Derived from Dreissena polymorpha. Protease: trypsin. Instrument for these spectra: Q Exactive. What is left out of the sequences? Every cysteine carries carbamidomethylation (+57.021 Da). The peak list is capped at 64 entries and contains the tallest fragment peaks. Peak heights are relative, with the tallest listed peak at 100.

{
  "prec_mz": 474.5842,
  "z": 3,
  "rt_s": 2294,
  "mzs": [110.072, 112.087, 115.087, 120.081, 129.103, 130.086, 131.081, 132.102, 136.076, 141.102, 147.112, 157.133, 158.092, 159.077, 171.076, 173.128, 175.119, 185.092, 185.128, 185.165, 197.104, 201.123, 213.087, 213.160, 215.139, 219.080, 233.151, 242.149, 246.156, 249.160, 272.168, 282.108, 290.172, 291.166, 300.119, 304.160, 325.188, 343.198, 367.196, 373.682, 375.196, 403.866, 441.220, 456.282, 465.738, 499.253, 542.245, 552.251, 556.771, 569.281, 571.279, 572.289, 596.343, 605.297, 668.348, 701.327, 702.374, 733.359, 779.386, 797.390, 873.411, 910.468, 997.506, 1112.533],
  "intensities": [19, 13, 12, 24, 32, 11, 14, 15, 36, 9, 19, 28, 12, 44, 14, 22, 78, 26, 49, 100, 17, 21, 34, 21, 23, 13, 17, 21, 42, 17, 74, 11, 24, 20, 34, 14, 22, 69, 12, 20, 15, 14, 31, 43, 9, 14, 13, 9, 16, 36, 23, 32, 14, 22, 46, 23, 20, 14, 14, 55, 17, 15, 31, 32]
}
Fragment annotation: {"175.12": "y1", "304.16": "y2", "441.22": "y3", "569.28": "y4", "668.35": "y5", "797.39": "y6", "910.47": "y7", "997.51": "y8", "499.25": "y8 2+", "1112.53": "y9", "556.77": "y9 2+", "605.30": "y10 2+", "403.87": "y10 3+", "213.16": "b2", "158.09": "y1-NH3", "552.25": "y4-NH3", "779.39": "y6-H2O", "185.17": "a2", "282.11": "int PDS-H2O", "300.12": "int PDS", "542.25": "int PDSLE", "110.07": "Imm-H", "112.09": "Imm-R-NH3"}
Peptide call: VLPDSLEVQHER, 99%
Mods: none
Calculated monoisotopic mass: 1420.7310 Da
Mass error: -0.2 ppm
Matched intensity: 39%
Cleavages seen: 10 of 11
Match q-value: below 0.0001
Species: Dreissena polymorpha
Measured neutral mass: 1420.731 Da
Residues the ladder does not order: V1-L2